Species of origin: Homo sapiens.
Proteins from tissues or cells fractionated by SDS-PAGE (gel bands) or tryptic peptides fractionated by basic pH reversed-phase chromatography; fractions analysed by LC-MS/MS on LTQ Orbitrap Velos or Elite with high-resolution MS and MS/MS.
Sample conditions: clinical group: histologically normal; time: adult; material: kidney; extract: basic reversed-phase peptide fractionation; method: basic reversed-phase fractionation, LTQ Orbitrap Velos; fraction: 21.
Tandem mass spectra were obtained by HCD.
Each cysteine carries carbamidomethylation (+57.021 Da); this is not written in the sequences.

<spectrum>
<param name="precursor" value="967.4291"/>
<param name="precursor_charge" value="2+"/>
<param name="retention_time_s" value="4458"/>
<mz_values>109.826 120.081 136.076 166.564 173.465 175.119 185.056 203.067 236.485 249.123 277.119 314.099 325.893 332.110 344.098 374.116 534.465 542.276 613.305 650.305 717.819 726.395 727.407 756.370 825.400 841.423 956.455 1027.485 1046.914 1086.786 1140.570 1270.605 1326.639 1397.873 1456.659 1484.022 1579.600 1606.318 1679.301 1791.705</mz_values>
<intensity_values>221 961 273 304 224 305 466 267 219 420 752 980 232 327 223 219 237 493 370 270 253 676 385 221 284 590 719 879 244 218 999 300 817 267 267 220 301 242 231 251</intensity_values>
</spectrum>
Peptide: DSEFEGELADDLAGFYR
P(correct): 0.99
Monoisotopic mass: 1932.8378 Da
Mass error: +3.0 ppm
Cleavages seen: 11 of 16
Protein match: Aminopeptidase N (ANPEP, P15144)
Organism: Homo sapiens
Marked peaks:
  1140.570 y10
  314.099 b3-H2O
  120.081 immonium F
  1027.485 y9
  1326.639 y12
  277.119 internal EF
  956.455 y8
  726.395 y6
  841.423 y7
  542.276 y4
  185.056 b2-H2O
  249.123 internal EF-CO
  613.305 y5
  332.110 b3
  175.119 y1
  136.076 immonium Y
  203.067 b2